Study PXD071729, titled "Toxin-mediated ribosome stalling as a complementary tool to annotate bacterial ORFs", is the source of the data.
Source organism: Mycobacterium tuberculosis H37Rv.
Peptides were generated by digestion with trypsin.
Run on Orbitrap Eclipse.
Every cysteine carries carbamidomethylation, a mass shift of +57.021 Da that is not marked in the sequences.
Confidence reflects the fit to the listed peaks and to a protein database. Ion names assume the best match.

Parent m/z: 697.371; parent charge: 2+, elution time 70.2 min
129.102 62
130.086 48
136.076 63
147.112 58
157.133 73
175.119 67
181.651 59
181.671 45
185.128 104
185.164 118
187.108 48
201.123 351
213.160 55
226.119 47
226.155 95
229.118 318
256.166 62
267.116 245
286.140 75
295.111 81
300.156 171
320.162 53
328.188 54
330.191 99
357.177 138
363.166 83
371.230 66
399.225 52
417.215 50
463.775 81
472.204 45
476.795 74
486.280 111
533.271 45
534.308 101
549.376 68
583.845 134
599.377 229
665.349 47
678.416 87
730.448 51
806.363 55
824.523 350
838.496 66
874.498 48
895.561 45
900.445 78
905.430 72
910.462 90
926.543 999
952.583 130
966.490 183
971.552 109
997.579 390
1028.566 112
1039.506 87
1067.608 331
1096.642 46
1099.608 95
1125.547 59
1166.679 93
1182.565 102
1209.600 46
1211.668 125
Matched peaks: 175.119 = y1 +R; 910.462 = y7; 1039.506 = y8 +E; 1209.600 = y10 +AV; 185.128 = b2 +LA; 256.166 = b3 +A; 157.133 = a2; 136.076 = imm. Y
Likeliest peptide: LAAVEYQTLTER [0.90]
PTMs: none
Calculated mass: 1392.7249 Da
Intensity explained: 8%
Cleavages seen: 5 of 11
Protein match: Putative amidase AmiD (amiD, P9WQ93)
Location: 356-367
Protein's organism: Mycobacterium tuberculosis
Probably mixed in: DLVDGAPKPLLEK (2+, m/z 697.90): 147.112 = y1; 229.118 = b2; 328.188 = b3; 599.377 = y5; 824.523 = y7; 895.561 = y8; 952.583 = y9; 1067.608 = y10; 1166.679 = y11